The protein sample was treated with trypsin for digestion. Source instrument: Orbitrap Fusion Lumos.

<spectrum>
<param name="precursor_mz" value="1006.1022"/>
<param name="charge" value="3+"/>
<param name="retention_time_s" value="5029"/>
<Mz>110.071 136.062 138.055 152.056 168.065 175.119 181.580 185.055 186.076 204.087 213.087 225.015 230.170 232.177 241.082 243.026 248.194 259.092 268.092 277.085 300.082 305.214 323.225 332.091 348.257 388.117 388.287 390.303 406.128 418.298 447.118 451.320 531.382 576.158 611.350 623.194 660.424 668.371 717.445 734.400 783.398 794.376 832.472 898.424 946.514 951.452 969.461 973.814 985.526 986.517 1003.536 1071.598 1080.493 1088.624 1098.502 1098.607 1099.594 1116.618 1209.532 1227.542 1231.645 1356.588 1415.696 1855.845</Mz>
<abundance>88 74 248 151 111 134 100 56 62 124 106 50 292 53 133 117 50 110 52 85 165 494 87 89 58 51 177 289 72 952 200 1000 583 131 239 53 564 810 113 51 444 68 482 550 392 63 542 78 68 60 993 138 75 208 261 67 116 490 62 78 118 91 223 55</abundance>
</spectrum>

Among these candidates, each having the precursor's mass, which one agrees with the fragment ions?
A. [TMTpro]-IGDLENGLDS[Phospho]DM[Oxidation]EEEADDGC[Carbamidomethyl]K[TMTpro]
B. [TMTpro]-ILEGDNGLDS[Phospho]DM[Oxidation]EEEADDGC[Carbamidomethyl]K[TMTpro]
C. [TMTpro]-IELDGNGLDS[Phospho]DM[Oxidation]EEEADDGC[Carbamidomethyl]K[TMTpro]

B. Matched b and y ion counts: 15 for A, 18 for B and 16 for C.

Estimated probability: 99%
Explained peaks: 241.082 [int EE-18], 259.092 [int EE], 277.085 [int M[Oxidation]E], 305.214 [whole tag], 388.117 [int M[Oxidation]EE-18], 390.303 [a_1], 406.128 [int M[Oxidation]EE], 418.298 [b_1], 451.320 [y_1], 531.382 [b_2], 611.350 [y_2], 660.424 [b_3], 668.371 [y_3], 717.445 [b_4], 783.398 [y_4], 832.472 [b_5], 898.424 [y_5], 946.514 [b_6], 951.452 [y_6-18], 969.461 [y_6], 985.526 [b_7-18], 986.517 [b_7-17], 1003.536 [b_7], 1080.493 [y_7-18], 1088.624 [a_8], 1098.502 [y_7], 1098.607 [b_8-18], 1099.594 [b_8-17], 1116.618 [b_8], 1209.532 [y_8-18], 1227.542 [y_8], 1231.645 [b_9], 1356.588 [y_9], 1415.696 [b_11-98]